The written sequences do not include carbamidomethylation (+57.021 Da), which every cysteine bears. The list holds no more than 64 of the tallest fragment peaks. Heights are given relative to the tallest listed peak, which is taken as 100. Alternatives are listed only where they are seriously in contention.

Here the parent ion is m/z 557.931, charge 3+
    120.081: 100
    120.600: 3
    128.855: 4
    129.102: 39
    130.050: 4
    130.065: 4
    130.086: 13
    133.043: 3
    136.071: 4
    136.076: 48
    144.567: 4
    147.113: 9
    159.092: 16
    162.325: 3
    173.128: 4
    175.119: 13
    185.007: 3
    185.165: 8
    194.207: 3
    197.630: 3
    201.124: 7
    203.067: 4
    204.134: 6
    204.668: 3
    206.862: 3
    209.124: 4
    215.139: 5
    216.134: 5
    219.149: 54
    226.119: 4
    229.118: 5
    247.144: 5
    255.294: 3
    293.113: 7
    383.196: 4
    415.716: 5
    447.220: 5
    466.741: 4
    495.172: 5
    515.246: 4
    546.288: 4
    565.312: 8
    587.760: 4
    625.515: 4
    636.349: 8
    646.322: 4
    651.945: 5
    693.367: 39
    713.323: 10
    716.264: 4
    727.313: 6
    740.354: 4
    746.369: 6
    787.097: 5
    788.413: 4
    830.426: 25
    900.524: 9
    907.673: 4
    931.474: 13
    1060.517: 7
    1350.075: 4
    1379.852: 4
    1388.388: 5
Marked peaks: y1 175.119, y5 565.312, y6 636.349, y7 693.367, y8 830.426, y8²⁺ 415.716, y9 931.474, y10 1060.517, y13²⁺ 713.323, b2 247.144, a2 219.149, internal SD 203.067, internal YE 293.113, internal SDYE 495.172, F immonium 120.081, Y immonium 136.076
Sequence: FVSDYETHGAGFSVR
Probability correct: 0.99
Other candidates: n/a
Chemical formula: C75H106N20O24; Calculated mass: 1670.7689 Da; Share of listed intensity explained: 57%; Cleavages seen: 8 of 14; Measured neutral mass: 1670.771 Da

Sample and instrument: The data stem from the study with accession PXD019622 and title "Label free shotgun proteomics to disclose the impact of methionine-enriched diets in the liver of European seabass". Source species: Dicentrarchus labrax. The protease here was trypsin. Source instrument: Q Exactive.